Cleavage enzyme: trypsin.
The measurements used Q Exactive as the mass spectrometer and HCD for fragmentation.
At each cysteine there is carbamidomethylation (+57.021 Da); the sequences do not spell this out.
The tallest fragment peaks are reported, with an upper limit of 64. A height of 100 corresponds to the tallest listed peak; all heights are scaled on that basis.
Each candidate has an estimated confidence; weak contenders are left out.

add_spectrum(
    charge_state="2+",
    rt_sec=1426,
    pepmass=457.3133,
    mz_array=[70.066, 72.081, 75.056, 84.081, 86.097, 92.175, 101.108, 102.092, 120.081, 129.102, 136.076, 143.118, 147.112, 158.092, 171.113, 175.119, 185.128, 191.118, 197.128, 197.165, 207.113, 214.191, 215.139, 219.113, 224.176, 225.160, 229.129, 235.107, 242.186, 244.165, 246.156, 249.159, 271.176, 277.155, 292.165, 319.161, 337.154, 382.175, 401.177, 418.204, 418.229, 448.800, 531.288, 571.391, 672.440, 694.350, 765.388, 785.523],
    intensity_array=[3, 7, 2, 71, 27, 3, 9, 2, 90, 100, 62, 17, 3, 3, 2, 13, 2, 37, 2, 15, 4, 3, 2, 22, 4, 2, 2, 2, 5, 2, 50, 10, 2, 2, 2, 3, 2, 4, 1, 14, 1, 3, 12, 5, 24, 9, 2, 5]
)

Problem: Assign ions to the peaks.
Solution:
y1 +R	175.119
y5	571.391
y6 +T	672.440
y7 +I	785.523
b2 +KI	242.186
y1-NH3	158.092
y2-NH3	271.176
b2-H2O	224.176
b2-NH3	225.160
a1	101.108
a2	214.191
precursor-NH3++	448.800
immonium K-NH3	84.081
immonium L/I	86.097

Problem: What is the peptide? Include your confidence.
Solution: KITLGLIR
Estimated confidence: very strong
Probable co-eluting peptide: FAYLGDAR, charge 2, m/z 456.73; its peaks: b2 219.113, y2 246.156, b3 382.175, y4 418.204, y5 531.288, y6 694.350, y7 765.388